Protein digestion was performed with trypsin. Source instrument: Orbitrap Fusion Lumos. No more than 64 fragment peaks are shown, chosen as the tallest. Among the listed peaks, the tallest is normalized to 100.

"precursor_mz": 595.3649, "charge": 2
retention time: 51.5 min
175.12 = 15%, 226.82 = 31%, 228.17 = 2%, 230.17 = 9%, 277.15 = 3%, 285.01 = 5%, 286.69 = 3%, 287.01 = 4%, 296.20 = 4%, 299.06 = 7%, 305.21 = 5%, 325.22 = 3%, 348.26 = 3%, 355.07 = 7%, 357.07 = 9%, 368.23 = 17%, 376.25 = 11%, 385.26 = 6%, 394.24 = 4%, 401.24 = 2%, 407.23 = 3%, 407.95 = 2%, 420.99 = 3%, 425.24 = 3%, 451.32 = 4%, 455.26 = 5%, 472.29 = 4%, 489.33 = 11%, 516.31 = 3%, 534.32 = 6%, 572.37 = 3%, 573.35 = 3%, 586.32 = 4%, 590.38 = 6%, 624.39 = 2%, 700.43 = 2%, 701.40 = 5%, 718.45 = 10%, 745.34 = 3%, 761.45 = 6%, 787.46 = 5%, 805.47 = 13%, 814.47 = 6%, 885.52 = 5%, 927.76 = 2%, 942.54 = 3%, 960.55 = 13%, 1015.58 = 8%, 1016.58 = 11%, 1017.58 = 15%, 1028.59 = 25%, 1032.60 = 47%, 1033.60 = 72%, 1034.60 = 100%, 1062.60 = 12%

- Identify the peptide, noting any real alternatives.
    [+304.2071]-ALTQSPLR - 99%

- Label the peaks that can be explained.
  368.23 y3-NH3+, 175.12 y1+, 805.47 b5+, 489.33 b2+, 376.25 b1+, 718.45 b4+, 590.38 b3+, 385.26 y3+, 814.47 y7+, 701.40 y6+, 305.21 tag ion, 455.26 y4-NH3+, 787.46 b5-H2O+, 472.29 y4+, 572.37 b3-H2O+, 348.26 a1+, 700.43 b4-H2O+

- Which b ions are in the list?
  b1, b2, b3, b4 and b5.

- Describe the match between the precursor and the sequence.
  The theoretical value, m/z 595.3648, yields a relative error of +0.1 ppm.